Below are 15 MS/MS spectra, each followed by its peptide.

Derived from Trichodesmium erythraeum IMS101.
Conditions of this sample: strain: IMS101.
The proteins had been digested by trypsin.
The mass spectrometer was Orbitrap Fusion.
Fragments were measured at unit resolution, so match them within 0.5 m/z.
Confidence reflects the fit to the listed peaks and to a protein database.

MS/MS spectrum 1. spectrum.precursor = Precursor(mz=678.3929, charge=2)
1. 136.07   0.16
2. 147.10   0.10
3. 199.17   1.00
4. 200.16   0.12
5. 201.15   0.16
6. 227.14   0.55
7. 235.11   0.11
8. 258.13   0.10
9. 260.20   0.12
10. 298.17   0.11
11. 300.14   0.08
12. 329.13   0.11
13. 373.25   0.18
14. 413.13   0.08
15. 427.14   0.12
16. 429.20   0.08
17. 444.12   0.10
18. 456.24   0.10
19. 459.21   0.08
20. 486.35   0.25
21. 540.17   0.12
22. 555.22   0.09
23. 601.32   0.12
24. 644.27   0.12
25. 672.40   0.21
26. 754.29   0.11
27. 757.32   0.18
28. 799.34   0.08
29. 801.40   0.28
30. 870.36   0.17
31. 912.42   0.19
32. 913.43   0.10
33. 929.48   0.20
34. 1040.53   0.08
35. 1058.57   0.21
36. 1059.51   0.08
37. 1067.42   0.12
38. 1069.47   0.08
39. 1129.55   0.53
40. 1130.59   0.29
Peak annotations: 147.10 (y1) | 199.17 (a2) | 227.14 (b2) | 260.20 (y2) | 298.17 (b3) | 373.25 (y3) | 427.14 (b4) | 456.24 (y8-18(2+)) | 486.35 (y4) | 555.22 (b5) | 601.32 (y5) | 672.40 (y6) | 801.40 (y7) | 870.36 (b8) | 912.42 (y8-17) | 913.43 (y8-17 iso1) | 929.48 (y8) | 1040.53 (y9-18) | 1058.57 (y9) | 1059.51 (y9 iso1) | 1129.55 (y10) | 1130.59 (y10 iso1)
Top hit: LIAEQEADLLLK 99%
Precursor mass error: +0.3 ppm
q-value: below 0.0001

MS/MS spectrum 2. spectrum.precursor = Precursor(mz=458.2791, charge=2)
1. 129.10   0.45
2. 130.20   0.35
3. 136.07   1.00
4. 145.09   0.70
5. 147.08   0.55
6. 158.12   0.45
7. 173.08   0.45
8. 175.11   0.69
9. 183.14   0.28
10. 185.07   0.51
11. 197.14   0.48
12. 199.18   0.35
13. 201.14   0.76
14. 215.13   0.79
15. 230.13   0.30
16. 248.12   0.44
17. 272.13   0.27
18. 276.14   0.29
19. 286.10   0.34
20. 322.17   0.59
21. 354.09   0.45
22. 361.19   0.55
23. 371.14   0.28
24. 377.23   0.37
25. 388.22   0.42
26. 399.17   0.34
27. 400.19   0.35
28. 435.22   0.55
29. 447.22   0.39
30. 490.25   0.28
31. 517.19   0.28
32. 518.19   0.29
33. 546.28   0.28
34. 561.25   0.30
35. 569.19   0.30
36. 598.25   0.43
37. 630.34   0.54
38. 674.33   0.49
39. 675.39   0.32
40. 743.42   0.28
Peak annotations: 129.10 (y1-18) | 145.09 (a2) | 147.08 (y1) | 173.08 (b2) | 286.10 (b3) | 371.14 (y4-17 or a4) | 388.22 (y4) | 399.17 (b4) | 517.19 (y5) | 630.34 (y6) | 743.42 (y7)
Top hit: TALLEAGLK 99%
Precursor mass error: -0.0 ppm
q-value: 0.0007

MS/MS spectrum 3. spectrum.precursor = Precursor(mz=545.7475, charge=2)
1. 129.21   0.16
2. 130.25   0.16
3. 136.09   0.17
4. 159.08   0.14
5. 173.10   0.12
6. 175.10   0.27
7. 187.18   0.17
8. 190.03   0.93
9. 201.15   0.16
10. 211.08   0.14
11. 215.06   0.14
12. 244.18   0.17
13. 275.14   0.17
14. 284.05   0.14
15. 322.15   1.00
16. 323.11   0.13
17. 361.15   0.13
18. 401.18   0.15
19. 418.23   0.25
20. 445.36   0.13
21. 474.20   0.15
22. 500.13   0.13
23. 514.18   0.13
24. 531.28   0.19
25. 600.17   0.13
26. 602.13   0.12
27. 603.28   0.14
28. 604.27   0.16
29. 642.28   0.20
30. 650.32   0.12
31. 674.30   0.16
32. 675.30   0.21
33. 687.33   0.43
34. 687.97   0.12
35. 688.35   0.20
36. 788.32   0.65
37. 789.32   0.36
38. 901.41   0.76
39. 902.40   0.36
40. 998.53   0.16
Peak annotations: 136.09 (imm Y) | 175.10 (y1) | 190.03 (b1) | 275.14 (a2) | 322.15 (y2) | 600.17 (y4) | 687.33 (y5) | 788.32 (y6) | 789.32 (y6 iso1) | 901.41 (y7) | 902.40 (y7 iso1)
Top hit: [+42.0106]-M[+15.9949]LTSYDFR 99%
Precursor mass error: +0.3 ppm
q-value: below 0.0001

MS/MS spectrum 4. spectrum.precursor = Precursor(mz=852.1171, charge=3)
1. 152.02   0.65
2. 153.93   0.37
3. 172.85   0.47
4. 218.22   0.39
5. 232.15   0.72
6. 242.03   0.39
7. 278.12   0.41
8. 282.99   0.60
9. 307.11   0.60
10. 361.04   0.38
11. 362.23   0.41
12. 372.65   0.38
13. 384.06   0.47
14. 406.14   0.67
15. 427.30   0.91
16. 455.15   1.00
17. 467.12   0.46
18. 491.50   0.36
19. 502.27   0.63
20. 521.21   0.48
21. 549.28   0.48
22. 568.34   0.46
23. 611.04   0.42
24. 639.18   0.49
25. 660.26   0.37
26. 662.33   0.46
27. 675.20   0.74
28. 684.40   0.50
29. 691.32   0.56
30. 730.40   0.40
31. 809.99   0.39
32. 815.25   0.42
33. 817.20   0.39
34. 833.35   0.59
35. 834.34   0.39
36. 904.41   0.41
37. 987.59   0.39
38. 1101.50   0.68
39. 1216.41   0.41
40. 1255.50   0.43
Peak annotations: 232.15 (y2) | 455.15 (b4) | 549.28 (y5) | 568.34 (b5 or b12-18(2+)) | 639.18 (b6) | 662.33 (y6) | 833.35 (b17(2+)) | 1101.50 (y10)
Top hit: [-17.0265]-QDDILAGIVASSSNVLVQVLTTDGR 90%
Precursor mass error: +0.3 ppm
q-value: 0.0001

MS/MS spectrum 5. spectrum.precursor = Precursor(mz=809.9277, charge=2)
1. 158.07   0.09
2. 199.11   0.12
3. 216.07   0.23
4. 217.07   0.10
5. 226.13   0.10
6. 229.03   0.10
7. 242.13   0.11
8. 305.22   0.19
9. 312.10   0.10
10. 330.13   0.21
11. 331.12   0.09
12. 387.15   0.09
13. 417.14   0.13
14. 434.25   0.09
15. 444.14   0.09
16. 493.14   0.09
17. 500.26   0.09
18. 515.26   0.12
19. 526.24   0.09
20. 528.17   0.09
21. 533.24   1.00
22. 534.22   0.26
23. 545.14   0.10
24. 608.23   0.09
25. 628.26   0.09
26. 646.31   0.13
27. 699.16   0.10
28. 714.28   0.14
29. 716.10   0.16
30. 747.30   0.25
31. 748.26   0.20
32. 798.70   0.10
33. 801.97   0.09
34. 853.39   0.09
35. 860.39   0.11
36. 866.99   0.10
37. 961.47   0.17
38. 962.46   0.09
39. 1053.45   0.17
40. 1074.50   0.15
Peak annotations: 199.11 (b2-17) | 216.07 (b2) | 305.22 (y3) | 312.10 (b3-18) | 330.13 (b3) | 417.14 (b4) | 515.26 (y5-18) | 528.17 (b5-17) | 533.24 (y5) | 534.22 (y5 iso1) | 545.14 (b5) | 628.26 (y6-18) | 646.31 (y6) | 747.30 (y7) | 860.39 (y8) | 961.47 (y9) | 962.46 (y9 iso1) | 1074.50 (y10)
Top hit: NTNSQLTITLPMTGK 99%
Precursor mass error: +0.8 ppm
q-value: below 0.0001

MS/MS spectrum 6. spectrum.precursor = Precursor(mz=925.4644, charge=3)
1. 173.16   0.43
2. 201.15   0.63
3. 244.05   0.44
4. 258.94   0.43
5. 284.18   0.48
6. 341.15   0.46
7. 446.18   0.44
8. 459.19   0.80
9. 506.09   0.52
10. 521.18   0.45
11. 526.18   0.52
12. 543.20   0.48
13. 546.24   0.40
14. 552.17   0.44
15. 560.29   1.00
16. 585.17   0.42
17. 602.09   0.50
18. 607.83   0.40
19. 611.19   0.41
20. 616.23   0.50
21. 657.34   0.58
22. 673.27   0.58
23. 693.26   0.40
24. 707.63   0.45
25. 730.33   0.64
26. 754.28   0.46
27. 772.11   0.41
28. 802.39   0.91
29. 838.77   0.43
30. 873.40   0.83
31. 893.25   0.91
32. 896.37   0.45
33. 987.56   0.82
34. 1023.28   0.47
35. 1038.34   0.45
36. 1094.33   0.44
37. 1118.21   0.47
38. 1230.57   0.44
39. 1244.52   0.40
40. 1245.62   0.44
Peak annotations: 244.05 (y2) | 459.19 (y4) | 560.29 (y5) | 616.23 (b5) | 673.27 (b6 or y6) | 754.28 (b7-18) | 802.39 (y7) | 873.40 (y8) | 1244.52 (y11)
Top hit: YGTM[+15.9949]FGVSSLATVTVEEIAEITNTPK 90%
Precursor mass error: -0.7 ppm
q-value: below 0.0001

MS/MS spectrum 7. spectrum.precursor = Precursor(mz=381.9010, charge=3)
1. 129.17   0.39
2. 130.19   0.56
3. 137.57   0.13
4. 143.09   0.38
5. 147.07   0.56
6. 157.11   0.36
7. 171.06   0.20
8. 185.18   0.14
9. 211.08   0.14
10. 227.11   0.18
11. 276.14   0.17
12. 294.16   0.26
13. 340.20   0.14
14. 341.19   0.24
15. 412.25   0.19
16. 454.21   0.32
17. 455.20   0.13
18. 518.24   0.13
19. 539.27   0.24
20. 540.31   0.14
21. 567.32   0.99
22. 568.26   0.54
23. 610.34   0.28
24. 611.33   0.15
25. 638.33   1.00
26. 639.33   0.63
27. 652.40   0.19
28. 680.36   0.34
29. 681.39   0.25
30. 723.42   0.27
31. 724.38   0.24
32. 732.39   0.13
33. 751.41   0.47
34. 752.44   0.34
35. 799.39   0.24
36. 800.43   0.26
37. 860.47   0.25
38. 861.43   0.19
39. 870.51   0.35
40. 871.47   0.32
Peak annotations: 129.17 (y1-18) | 143.09 (a2) | 147.07 (y1) | 171.06 (b2) | 276.14 (y2-18) | 294.16 (y2) | 518.24 (y4-18) | 860.47 (y7)
Top hit: VAIARPELFK 90%
Precursor mass error: -0.0 ppm
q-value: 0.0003

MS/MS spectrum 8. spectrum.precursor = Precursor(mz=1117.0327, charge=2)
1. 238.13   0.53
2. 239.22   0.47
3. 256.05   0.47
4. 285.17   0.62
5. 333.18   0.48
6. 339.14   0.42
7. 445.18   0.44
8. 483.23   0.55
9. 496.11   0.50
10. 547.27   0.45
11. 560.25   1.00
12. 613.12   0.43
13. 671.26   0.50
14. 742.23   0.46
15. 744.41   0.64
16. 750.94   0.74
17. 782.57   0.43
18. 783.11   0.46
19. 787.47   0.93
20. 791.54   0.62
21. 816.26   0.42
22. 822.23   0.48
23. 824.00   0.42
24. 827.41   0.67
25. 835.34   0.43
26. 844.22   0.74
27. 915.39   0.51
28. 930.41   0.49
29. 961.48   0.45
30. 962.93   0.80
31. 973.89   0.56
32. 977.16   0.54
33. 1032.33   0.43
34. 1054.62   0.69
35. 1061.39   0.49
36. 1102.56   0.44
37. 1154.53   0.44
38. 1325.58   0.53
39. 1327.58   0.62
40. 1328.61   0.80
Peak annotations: 333.18 (y2) | 445.18 (b4) | 560.25 (y4) | 742.23 (b7-17) | 915.39 (y7) | 930.41 (y16(2+)) | 1327.58 (y11)
Top hit: EFPASVQM[+15.9949]PEGENLQQVWK 90%
Precursor mass error: -0.6 ppm
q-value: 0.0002

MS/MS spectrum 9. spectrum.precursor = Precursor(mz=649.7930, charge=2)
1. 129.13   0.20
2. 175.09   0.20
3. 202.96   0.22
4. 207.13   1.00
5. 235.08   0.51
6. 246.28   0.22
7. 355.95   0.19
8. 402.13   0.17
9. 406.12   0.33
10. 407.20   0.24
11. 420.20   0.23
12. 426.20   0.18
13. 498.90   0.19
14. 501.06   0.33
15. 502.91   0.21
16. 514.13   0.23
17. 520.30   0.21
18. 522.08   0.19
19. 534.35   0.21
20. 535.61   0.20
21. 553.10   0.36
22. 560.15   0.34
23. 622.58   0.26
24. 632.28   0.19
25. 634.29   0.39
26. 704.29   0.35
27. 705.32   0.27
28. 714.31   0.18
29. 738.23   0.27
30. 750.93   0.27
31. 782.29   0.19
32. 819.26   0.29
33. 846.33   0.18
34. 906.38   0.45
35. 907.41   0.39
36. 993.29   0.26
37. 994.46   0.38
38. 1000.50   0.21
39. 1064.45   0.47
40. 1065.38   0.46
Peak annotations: 175.09 (y1) | 207.13 (a2) | 235.08 (b2) | 246.28 (y2) | 406.12 (y3) | 704.29 (y6) | 819.26 (y7) | 906.38 (y8) | 993.29 (y9) | 1064.45 (y10)
Top hit: SFASSDANIC[+57.0215]AR 99%
Precursor mass error: -0.5 ppm
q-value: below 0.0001

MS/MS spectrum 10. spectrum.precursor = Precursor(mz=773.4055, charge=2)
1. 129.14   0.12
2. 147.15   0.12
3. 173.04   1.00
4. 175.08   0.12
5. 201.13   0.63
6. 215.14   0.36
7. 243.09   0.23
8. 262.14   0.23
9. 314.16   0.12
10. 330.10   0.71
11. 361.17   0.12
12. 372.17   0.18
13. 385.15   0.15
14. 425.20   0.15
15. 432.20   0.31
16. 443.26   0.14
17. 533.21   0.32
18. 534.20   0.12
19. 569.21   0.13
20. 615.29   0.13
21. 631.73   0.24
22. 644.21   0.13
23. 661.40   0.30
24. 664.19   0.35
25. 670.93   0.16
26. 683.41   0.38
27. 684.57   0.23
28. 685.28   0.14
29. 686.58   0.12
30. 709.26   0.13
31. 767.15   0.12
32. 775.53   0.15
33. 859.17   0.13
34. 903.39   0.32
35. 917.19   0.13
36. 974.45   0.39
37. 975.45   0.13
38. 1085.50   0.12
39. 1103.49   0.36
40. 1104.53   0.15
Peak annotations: 129.14 (y1-18) | 147.15 (y1) | 173.04 (a2) | 201.13 (b2) | 262.14 (y2) | 330.10 (b3) | 361.17 (y3) | 425.20 (b4-18) | 432.20 (y4) | 443.26 (b4) | 533.21 (y5) | 534.20 (y5 iso1) | 615.29 (a6) | 644.21 (y6-17) | 661.40 (y6) | 903.39 (y8) | 974.45 (y9) | 975.45 (y9 iso1) | 1085.50 (y10-18) | 1103.49 (y10) | 1104.53 (y10 iso1)
Top hit: SIEIEAELQTAVDK 99%
Precursor mass error: +2.0 ppm
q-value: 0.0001

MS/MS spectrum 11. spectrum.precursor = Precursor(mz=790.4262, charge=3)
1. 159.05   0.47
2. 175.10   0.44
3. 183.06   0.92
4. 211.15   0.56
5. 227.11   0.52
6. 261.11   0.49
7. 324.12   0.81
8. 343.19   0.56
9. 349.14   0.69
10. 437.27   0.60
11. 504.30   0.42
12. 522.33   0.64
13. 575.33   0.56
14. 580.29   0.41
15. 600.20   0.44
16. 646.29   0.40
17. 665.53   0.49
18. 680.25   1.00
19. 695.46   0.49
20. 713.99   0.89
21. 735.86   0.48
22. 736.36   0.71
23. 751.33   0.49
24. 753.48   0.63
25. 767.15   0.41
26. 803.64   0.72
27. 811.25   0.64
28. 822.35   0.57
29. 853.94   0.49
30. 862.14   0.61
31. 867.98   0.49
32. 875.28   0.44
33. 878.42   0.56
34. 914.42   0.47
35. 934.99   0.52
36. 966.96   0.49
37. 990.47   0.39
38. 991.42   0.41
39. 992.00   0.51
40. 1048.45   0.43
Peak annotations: 183.06 (a2) | 211.15 (b2) | 261.11 (y2) | 324.12 (b3) | 437.27 (b4) | 522.33 (b10(2+)) | 803.64 (b15(2+) or y14(2+)) | 853.94 (y15(2+)) | 867.98 (b16(2+)) | 966.96 (y17(2+))
Top hit: LPIILLTAHAM[+15.9949]SGDRENFLNK 90%
Precursor mass error: -0.2 ppm
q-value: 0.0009

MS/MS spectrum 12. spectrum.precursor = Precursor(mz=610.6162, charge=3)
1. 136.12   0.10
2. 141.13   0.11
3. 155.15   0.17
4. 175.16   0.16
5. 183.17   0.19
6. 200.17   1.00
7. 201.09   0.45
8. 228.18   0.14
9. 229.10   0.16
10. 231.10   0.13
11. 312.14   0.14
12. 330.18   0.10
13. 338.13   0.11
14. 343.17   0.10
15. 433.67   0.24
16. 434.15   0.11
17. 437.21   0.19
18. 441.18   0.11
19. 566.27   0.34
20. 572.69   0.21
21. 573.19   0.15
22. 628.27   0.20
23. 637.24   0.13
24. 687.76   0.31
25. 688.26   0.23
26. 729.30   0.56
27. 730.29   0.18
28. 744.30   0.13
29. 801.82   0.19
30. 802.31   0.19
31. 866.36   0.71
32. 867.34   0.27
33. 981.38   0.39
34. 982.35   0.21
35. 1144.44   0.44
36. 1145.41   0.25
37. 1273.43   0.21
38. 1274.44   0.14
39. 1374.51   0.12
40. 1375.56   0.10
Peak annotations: 136.12 (imm Y) | 175.16 (y1) | 200.17 (a2) | 228.18 (b2) | 338.13 (y2) | 343.17 (b3) | 433.67 (y6(2+)) | 437.21 (y3) | 566.27 (y4) | 573.19 (y8(2+)) | 628.27 (y9-18(2+)) | 637.24 (y9(2+)) | 687.76 (y10(2+)) | 729.30 (y5) | 730.29 (y5 iso1) | 744.30 (y11(2+)) | 802.31 (y12(2+)) | 866.36 (y6) | 867.34 (y6 iso1) | 981.38 (y7) | 982.35 (y7 iso1) | 1144.44 (y8) | 1145.41 (y8 iso1) | 1273.43 (y9) | 1274.44 (y9 iso1) | 1374.51 (y10)
Top hit: NIDLTEYDHYEVYR 99%
Precursor mass error: -0.0 ppm
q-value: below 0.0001

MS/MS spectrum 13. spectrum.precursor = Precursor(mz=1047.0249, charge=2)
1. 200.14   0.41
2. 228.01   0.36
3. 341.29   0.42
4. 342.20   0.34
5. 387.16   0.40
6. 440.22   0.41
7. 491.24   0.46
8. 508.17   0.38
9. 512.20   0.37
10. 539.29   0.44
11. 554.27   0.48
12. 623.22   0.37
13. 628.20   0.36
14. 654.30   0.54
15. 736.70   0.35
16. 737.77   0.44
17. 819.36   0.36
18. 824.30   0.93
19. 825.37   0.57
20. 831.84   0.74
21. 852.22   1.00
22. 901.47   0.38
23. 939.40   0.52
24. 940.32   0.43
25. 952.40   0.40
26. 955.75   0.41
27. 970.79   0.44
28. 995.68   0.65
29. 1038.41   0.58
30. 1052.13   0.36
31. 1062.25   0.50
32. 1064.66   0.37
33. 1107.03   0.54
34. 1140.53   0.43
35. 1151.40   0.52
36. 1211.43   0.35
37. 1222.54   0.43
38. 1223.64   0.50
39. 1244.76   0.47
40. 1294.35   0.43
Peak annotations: 200.14 (a2) | 228.01 (b2) | 491.24 (y4) | 654.30 (y5) | 824.30 (y7) | 825.37 (y7 iso1) | 939.40 (y8) | 1038.41 (y9) | 1151.40 (y10) | 1222.54 (y11)
Top hit: NLEEVNTAALVDGIYSQEK 90%
Precursor mass error: +1.3 ppm
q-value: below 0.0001

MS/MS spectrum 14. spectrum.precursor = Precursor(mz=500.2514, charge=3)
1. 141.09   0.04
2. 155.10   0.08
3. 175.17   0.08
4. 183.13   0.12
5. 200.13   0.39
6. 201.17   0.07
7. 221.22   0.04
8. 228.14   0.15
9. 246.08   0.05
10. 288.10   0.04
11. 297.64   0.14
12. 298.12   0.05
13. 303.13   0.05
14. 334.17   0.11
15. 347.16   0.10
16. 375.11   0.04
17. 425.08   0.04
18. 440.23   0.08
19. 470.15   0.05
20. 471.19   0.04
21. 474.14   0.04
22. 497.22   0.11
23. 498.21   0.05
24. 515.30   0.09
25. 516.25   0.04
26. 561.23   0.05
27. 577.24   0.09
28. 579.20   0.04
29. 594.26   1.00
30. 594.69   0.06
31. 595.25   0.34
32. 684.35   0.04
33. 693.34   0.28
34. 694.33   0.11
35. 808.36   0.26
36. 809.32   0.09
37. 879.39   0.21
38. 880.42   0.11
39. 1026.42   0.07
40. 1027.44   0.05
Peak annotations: 175.17 (y1) | 200.13 (a2) | 228.14 (b2) | 297.64 (y5(2+)) | 303.13 (y2) | 347.16 (y6(2+)) | 497.22 (y4) | 498.21 (y4 iso1) | 577.24 (y5-17) | 594.26 (y5) | 693.34 (y6) | 694.33 (y6 iso1) | 808.36 (y7) | 809.32 (y7 iso1) | 879.39 (y8) | 880.42 (y8 iso1) | 1026.42 (y9) | 1027.44 (y9 iso1)
Top hit: NLSGTFADVPGHQR 99%
Precursor mass error: -0.0 ppm
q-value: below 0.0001

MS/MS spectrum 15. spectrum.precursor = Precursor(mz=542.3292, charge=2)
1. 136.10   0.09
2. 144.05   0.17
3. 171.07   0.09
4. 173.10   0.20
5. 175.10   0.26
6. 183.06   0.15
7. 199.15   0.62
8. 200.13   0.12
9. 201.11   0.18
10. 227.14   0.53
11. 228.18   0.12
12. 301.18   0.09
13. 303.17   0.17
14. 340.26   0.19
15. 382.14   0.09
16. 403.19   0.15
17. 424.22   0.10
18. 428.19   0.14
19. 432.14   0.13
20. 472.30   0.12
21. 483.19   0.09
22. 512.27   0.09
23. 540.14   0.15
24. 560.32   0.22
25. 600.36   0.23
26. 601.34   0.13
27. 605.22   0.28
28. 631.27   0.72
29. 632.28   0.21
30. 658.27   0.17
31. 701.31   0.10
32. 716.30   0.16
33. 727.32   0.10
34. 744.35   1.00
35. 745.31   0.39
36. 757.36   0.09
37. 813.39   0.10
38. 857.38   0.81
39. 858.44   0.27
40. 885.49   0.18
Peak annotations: 175.10 (y1) | 199.15 (a2) | 227.14 (b2) | 303.17 (y2) | 340.26 (b3) | 432.14 (y3) | 560.32 (y4) | 631.27 (y5) | 632.28 (y5 iso1) | 727.32 (y6-17) | 744.35 (y6) | 745.31 (y6 iso1) | 857.38 (y7) | 858.44 (y7 iso1)
Top hit: LLIIAQEQR 99%
Precursor mass error: -0.9 ppm
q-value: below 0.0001